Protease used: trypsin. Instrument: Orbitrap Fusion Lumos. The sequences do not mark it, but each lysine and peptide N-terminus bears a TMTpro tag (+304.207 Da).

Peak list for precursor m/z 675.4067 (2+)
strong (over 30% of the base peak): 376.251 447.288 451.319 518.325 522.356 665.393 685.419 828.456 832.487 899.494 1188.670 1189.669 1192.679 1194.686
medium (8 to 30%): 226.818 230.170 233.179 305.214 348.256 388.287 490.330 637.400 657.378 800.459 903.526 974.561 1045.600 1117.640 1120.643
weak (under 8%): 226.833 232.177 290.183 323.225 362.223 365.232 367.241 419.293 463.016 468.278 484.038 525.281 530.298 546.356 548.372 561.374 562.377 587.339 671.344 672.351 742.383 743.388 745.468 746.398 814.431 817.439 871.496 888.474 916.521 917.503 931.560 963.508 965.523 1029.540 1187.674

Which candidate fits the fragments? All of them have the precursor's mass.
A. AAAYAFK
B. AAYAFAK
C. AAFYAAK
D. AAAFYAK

Selected: D, AAAFYAK. Matching the b and y ions to the spectrum gives 8 for A, 8 for B, 8 for C and 12 for D.

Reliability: 0.99
Peak identities: 451.319 y1; 522.356 y2; 685.419 y3; 832.487 y4; 903.526 y5; 974.561 y6; 376.251 b1; 447.288 b2; 518.325 b3; 665.393 b4; 828.456 b5; 899.494 b6; 348.256 a1; 419.293 a2; 490.330 a3; 637.400 a4; 800.459 a5; 871.496 a6; 305.214 tag ion